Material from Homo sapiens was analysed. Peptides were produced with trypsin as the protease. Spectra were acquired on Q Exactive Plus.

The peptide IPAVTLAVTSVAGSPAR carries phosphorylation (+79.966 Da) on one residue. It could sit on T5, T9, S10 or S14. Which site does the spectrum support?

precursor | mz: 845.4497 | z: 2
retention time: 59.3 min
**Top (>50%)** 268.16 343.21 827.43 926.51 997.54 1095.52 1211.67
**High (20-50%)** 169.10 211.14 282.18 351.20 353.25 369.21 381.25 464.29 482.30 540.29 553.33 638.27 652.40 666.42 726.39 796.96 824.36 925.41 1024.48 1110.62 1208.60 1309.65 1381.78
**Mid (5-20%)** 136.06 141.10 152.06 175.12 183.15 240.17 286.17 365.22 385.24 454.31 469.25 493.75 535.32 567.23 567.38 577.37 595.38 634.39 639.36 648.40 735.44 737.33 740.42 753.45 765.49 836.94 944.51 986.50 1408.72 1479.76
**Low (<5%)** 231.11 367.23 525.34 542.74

Site: S14. Peptide: IPAVTLAVTSVAGS(ph)PAR. It is S14, and not S10, that fits y5 at 567.23, y6 at 638.27 and y7 at 737.33. S14 accounts for y5 at 567.23, y6 at 638.27 and y8 at 824.36, which T9 cannot do. With the modification on S14 there is a fit to y9 at 925.41, y10 at 1024.48 and y11 at 1095.52; with it on T5 there is not.

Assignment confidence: high
Fragment annotation: 141.10 (internal PA-CO); 169.10 (internal PA); 175.12 (y1); 183.15 (a2); 211.14 (b2); 268.16 (internal PAV); 282.18 (b3); 286.17 (internal TLA); 343.21 (y3); 353.25 (a4); 369.21 (internal PAVT); 381.25 (b4); 385.24 (internal AVTL); 464.29 (b5-H2O); 469.25 (y5-H3PO4); 482.30 (b5); 540.29 (y6-H3PO4); 553.33 (internal PAVTLA); 567.23 (y5); 567.38 (a6); 577.37 (b6-H2O); 595.38 (b6); 638.27 (y6); 639.36 (y7-H3PO4); 648.40 (b7-H2O); 666.42 (b7); 726.39 (y8-H3PO4); 737.33 (y7); 765.49 (b8); 824.36 (y8); 827.43 (y9-H3PO4); 925.41 (y9); 926.51 (y10-H3PO4); 997.54 (y11-H3PO4); 1024.48 (y10); 1095.52 (y11); 1110.62 (y12-H3PO4); 1208.60 (y12); 1211.67 (y13-H3PO4); 1309.65 (y13); 1381.78 (y15-H3PO4); 1408.72 (y14); 1479.76 (y15)